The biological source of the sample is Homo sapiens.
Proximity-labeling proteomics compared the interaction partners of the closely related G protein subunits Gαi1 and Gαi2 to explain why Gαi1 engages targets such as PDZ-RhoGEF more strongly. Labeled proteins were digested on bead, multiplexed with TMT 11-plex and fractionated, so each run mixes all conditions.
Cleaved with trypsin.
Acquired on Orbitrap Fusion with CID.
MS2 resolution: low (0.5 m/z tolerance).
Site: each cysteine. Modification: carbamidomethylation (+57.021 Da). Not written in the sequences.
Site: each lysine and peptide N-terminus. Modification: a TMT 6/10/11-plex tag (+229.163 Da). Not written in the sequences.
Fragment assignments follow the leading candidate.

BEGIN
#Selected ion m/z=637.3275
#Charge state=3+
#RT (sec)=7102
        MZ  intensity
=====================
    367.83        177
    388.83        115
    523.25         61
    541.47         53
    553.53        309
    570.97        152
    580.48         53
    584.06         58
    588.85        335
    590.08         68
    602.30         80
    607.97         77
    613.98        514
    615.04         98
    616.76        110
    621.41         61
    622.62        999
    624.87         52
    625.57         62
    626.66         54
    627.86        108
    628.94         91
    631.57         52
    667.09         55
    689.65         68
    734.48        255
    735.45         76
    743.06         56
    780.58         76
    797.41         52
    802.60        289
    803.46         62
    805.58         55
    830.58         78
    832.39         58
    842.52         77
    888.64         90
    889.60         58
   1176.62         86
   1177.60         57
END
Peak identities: 367.83 y(4) 2+; 523.25 y(2); 553.53 b(6) 2+; 588.85 b(7) 2+; 631.57 p-H2O 3+; 734.48 y(4); 735.45 y(4) 13C; 805.58 y(5); 1176.62 b(7); 1177.60 b(7) 13C
Call: YYCQNFAPNFK
Estimated confidence: 90%
Other contenders: -
Theoretical neutral mass: 1908.9598 Da
Error: +0.4 ppm
Explained intensity: 28%
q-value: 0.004
Measured neutral mass: 1908.961 Da